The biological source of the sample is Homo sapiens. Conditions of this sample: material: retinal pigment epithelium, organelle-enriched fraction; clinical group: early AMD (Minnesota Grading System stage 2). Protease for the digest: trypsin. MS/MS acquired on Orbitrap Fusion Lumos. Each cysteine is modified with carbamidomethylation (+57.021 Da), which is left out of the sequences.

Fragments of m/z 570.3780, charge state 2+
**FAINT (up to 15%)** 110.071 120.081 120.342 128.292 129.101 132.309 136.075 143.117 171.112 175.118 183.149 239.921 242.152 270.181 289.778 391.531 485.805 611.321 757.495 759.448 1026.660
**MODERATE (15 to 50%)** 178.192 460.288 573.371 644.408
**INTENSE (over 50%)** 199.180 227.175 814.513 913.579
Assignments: 175.118 y_1; 460.288 y_4; 573.371 y_5; 644.408 y_6; 757.495 y_7; 814.513 y_8; 913.579 y_9; 1026.660 y_10; 227.175 b_2; 199.180 a_2; 143.117 internal GL-28; 171.112 internal GL; 242.152 internal GLA; 270.181 internal LVG
Shortlist:
#1 LLVGLALATLR: very high
Monoisotopic mass: 1138.7438 Da | Intensity explained: 78% | Bonds covered: 8 of 10 | From protein: Endosomal/lysosomal proton channel TMEM175 (TMEM175, Q9BSA9) | Position in protein: 464-474 | Precursor neutral mass: 1138.741 Da | Residues the ladder does not order: A8-L10